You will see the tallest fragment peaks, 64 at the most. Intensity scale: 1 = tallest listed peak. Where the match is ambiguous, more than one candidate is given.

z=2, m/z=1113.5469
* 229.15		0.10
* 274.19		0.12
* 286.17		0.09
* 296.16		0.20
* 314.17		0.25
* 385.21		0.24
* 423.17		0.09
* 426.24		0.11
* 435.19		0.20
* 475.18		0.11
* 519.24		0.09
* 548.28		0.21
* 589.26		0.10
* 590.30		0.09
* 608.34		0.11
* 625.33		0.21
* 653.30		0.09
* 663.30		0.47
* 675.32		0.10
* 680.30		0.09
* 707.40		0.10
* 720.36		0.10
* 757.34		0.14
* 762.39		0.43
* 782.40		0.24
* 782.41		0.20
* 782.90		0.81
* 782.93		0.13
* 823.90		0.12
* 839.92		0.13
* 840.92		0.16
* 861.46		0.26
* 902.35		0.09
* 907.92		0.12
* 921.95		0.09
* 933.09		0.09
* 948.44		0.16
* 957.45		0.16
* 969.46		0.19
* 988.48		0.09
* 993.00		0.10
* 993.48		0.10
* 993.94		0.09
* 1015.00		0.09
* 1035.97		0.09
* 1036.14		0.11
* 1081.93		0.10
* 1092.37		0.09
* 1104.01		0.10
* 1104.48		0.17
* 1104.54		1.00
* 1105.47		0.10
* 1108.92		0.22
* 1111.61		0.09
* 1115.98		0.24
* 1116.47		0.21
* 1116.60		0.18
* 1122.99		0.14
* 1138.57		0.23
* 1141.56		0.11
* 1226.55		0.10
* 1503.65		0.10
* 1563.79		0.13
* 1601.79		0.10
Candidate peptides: unknown
Precursor neutral mass: 2225.079 Da

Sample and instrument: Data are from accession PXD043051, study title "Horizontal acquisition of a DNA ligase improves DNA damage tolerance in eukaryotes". Species sampled: Adineta vaga. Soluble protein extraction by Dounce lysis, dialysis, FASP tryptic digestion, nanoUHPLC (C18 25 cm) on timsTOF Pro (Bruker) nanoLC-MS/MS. Experimental condition: material: whole animal soluble protein extract. Enzyme: trypsin. The instrument in this experiment was timsTOF Pro.